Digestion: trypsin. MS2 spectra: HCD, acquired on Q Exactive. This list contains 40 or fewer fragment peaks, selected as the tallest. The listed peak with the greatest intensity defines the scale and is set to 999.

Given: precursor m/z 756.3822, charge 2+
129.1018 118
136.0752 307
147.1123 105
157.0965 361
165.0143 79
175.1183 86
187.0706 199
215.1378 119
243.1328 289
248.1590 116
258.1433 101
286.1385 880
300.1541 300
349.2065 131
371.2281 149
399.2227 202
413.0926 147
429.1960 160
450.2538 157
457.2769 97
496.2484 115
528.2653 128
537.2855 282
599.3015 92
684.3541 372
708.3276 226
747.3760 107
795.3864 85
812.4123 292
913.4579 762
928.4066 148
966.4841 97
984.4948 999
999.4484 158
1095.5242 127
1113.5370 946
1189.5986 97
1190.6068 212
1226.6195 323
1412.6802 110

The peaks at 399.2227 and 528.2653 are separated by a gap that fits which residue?
The interval measures 129.0426 and matches glutamate (E), residue mass 129.0426.

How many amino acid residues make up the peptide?
Length: 14 residues.

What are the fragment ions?
y1 = 147.1123 | y2 = 248.1590 | y3 = 349.2065 | y4 = 450.2538 | y5 = 537.2855 | y6 = 684.3541 | y7 = 812.4123 | y8 = 913.4579 | y9 = 984.4948 | y10 = 1113.5370 | y11 = 1226.6195 | y13 = 1412.6802 | b2 = 157.0965 | b3 = 286.1385 | b4 = 399.2227 | b5 = 528.2653 | b6 = 599.3015 | y7-NH3 = 795.3864 | y9-H2O = 966.4841 | y10-H2O = 1095.5242 | a2 = 129.1018 | a3 = 258.1433 | a4 = 371.2281 | precursor-H2O²⁺ = 747.3760 | int(GE) = 187.0706 | int(EL-CO) = 215.1378 | int(EL) = 243.1328 | int(GEL) = 300.1541 | int(GELE) = 429.1960

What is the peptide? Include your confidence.
VGELEATQFSTTTK 0.99

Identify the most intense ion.
The peak at m/z 984.4948 is y9: the last 9 residues (ATQFSTTTK), charge 1+.